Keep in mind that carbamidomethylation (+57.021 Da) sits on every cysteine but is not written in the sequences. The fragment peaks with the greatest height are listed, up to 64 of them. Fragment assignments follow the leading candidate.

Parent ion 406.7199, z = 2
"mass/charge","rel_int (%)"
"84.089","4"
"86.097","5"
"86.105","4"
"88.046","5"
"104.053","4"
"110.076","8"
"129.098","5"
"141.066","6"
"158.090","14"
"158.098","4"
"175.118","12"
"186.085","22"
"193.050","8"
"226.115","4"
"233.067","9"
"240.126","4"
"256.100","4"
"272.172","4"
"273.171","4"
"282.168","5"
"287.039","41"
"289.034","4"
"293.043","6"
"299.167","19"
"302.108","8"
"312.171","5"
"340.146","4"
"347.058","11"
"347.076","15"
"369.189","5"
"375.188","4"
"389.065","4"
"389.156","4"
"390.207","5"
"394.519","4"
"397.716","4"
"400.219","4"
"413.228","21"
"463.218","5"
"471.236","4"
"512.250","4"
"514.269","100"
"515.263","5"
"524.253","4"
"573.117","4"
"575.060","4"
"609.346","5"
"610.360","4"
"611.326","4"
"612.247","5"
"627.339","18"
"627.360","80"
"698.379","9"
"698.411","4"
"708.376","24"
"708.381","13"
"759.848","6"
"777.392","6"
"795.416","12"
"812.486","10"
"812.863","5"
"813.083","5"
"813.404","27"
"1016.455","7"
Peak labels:
175.12,y1 +R
312.17,y2 +H
413.23,y3 +T
514.27,y4 +T
627.36,y5 +L
698.38,y6 +A
186.09,b2 +NA
299.17,b3 +L
400.22,b4 +T
609.35,y5-18
158.09,a2
397.72,prec-18(2+)
86.10,immonium L/I
Call: NALTTHR [0.80]

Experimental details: The sample: organism: Helicobacter pylori. The peptides come from proteins digested with trypsin.